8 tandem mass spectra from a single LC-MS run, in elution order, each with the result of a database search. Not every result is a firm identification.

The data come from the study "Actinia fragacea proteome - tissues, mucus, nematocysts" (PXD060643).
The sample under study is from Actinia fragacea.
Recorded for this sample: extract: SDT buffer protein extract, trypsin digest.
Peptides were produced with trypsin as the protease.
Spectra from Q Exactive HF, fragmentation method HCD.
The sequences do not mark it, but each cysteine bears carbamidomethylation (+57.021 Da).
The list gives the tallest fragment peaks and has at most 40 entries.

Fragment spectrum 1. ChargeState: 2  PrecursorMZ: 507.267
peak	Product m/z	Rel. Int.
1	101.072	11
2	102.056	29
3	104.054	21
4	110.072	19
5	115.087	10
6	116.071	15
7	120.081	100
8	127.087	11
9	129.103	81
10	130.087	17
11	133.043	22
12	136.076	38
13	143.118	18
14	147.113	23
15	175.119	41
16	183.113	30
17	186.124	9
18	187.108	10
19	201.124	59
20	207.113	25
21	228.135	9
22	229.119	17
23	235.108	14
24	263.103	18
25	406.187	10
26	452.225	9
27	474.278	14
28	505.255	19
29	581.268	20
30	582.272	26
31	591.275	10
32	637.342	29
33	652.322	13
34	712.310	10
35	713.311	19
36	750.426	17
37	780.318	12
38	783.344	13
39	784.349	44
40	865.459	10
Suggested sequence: FDIYNGKR selected as M+1
Confidence in the match: 0.99
What each peak is:
mz,ion
120.081,imm F
175.119,y1
136.076,imm Y
637.342,y5
263.103,b2
750.426,y6
235.108,a2
474.278,y4
865.459,y7

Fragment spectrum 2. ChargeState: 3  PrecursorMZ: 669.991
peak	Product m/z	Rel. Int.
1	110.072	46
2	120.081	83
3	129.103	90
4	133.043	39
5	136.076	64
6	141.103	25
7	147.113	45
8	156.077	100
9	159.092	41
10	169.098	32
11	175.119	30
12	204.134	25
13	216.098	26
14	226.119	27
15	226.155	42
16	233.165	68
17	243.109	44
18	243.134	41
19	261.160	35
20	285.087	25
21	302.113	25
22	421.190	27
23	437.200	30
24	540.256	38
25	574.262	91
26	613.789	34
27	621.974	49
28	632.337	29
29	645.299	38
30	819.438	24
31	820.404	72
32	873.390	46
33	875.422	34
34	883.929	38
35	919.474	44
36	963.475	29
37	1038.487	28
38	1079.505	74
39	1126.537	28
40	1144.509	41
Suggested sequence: SGPPQTAPKPSSPMAPAYSH
Confidence in the match: 0.90
What each peak is:
mz,ion
156.077,y1
574.262,y5
136.076,imm Y
621.974,y18^3+
110.072,imm H
873.390,y8
243.109,y2
1144.509,y11
883.929,y17^2+
645.299,y6
875.422,y17-NH3^2+
437.200,y8^2+

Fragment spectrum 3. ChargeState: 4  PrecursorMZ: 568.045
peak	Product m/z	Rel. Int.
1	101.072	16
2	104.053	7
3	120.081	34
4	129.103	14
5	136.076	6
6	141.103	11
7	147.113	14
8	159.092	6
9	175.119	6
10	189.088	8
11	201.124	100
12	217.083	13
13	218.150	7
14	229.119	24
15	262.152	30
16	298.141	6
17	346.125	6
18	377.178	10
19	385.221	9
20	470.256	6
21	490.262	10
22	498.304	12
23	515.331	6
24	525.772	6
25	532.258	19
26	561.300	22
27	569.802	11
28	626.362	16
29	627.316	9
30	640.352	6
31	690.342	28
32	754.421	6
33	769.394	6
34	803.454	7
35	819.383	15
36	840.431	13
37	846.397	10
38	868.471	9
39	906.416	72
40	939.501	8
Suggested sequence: LRDLQQNFDAQVAEHAERK selected as M+1
Confidence in the match: 0.99
What each peak is:
mz,ion
120.081,imm F
626.362,b5
101.072,imm Q
147.113,y1
129.103,y1-H2O
840.431,y7
498.304,b4
569.802,y10^2+
868.471,b7
385.221,b3
627.316,y11^2+
939.501,y8
754.421,b6
640.352,y5
470.256,y8^2+
769.394,y6
525.772,y9-NH3^2+

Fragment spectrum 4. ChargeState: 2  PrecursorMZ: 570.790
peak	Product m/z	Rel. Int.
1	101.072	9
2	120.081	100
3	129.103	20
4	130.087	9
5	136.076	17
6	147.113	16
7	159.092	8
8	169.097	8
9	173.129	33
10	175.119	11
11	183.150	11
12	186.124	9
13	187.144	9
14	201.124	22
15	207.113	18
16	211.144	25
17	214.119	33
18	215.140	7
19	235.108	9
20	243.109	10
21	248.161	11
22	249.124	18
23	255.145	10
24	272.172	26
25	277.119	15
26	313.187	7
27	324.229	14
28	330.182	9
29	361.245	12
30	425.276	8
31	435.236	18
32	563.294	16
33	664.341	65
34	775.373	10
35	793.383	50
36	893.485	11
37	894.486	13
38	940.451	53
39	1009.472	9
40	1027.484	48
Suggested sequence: LSFETQYPR
Confidence in the match: 0.99
What each peak is:
mz,ion
120.081,imm F
664.341,y5
940.451,y7
793.383,y6
1027.484,y8
173.129,a2
272.172,y2
201.124,b2
435.236,y3
249.124,FE-CO internal
207.113,SF-CO internal
136.076,imm Y
563.294,y4
277.119,FE internal
175.119,y1
775.373,y6-H2O
255.145,y2-NH3
1009.472,y8-H2O
330.182,b3-H2O
101.072,imm Q
235.108,SF internal

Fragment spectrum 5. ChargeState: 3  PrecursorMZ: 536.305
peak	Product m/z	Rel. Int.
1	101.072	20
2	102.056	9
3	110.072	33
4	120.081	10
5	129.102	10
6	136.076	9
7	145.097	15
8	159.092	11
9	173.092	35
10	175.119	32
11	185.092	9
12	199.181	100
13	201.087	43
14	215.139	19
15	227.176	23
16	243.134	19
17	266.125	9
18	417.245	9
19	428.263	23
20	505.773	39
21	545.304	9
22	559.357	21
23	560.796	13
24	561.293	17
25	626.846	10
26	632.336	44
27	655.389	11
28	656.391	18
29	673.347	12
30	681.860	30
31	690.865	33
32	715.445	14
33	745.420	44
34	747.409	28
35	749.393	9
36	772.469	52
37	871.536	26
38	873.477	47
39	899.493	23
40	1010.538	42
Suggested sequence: unassigned

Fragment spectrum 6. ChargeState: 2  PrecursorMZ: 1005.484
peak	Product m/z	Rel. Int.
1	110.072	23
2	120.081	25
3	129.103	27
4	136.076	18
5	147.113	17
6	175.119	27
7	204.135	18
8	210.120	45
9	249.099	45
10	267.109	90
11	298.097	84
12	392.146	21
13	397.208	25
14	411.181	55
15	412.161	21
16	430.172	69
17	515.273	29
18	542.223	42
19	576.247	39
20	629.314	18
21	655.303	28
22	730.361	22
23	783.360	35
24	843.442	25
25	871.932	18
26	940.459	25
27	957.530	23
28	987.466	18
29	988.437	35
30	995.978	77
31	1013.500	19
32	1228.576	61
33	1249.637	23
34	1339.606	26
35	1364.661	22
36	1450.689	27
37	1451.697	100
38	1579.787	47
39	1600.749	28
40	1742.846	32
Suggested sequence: EHYRSSYEILTN(deam)PGWR selected as M+1
Confidence in the match: 0.70
Competing matches: EHYRSSYEILTNPGWR selected as M+2, 0.15
The extra dalton could be deamidation or an isotope peak.
What each peak is under the best match:
mz,ion
267.109,b2
995.978,parent-H2O^2+
430.172,b3
1579.787,y13
249.099,b2-H2O
1742.846,y14
515.273,y4
175.119,y1
940.459,y15^2+
110.072,imm H
412.161,b3-H2O
871.932,y14^2+
136.076,imm Y

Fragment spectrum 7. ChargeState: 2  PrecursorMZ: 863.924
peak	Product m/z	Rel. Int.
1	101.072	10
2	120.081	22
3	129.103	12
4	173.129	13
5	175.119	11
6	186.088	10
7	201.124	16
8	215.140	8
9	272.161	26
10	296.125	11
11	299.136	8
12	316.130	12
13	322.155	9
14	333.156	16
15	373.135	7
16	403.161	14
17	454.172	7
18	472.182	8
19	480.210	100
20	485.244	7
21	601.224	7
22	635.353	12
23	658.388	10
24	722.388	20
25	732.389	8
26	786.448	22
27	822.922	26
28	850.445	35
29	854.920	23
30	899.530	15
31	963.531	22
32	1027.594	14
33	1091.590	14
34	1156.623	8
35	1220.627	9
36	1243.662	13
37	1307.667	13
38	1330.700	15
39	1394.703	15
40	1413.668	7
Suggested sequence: unassigned

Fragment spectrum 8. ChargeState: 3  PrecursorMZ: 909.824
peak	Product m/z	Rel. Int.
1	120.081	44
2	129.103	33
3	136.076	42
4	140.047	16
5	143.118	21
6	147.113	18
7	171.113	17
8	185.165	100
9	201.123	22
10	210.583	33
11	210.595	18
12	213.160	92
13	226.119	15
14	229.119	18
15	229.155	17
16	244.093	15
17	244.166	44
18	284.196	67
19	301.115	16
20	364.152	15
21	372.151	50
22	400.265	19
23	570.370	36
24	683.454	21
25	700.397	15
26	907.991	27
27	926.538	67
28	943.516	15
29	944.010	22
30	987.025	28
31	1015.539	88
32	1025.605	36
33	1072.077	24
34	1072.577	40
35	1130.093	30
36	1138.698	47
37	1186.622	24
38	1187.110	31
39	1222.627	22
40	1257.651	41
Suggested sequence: IVAANDLGSASSTCQLLVNELGIRPK selected as M+1
Confidence in the match: 0.98
What each peak is:
mz,ion
185.165,a2
213.160,b2
1015.539,y19^2+
284.196,b3
926.538,y8
372.151,AAND internal
1138.698,y10
244.166,y2
1257.651,y24^2+
1072.577,y20^2+ 13C
1025.605,y9
570.370,y5
129.103,y1-H2O
987.025,y18^2+
907.991,y16^2+
1072.077,y20^2+
1186.622,y22^2+
944.010,y17^2+ 13C
201.123,DL-CO internal
683.454,y6
143.118,VA-CO internal
400.265,y3
147.113,y1
229.119,DL internal
171.113,VA internal
301.115,AND internal
943.516,y17^2+
244.093,NE internal